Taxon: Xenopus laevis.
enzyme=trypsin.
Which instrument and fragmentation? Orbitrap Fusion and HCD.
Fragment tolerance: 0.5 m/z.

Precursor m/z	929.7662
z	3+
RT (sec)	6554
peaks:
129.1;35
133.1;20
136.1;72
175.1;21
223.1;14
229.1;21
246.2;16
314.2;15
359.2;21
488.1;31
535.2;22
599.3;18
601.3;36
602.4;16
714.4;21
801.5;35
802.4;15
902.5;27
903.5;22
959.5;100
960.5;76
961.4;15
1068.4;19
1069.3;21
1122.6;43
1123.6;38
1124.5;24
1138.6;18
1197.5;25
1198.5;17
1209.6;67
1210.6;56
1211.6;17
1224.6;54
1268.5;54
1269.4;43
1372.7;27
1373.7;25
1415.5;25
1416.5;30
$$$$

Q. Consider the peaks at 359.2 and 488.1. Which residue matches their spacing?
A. Here the gap is 128.9, a match for glutamate (E) with its residue mass of 129.0.

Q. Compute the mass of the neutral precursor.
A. 2786.277 Da, found by subtracting 1.00728 from the m/z and multiplying the difference by 3.

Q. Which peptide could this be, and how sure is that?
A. KYGETADECAEAFYSYGTSLLELAR
Confidence in the match: 99%

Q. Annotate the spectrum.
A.
* 136.1 = Imm-Y
* 175.1 = y1+ or b3++
* 229.1 = y2-NH3+
* 246.2 = y2+
* 359.2 = y3+
* 488.1 = y4+
* 535.2 = b10++
* 599.3 = b11++
* 601.3 = y5+
* 602.4 = y5+ iso1
* 714.4 = y6+
* 801.5 = y7+
* 802.4 = y7+ iso1
* 902.5 = y8+
* 959.5 = y9+
* 960.5 = y9+ iso1
* 1068.4 = b10+
* 1069.3 = y19++
* 1122.6 = y10+
* 1123.6 = y10+ iso1
* 1197.5 = b11+
* 1198.5 = b11+ iso1
* 1209.6 = y11+
* 1210.6 = y11+ iso1
* 1268.5 = b12+
* 1269.4 = b12+ iso1
* 1372.7 = y12+
* 1373.7 = y12+ iso1
* 1415.5 = b13+

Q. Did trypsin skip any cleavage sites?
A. Cleavage was missed after K1, for a total of 1.

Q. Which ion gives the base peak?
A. m/z 959.5 = y9+; the last 9 residues (GTSLLELAR), charge 1+.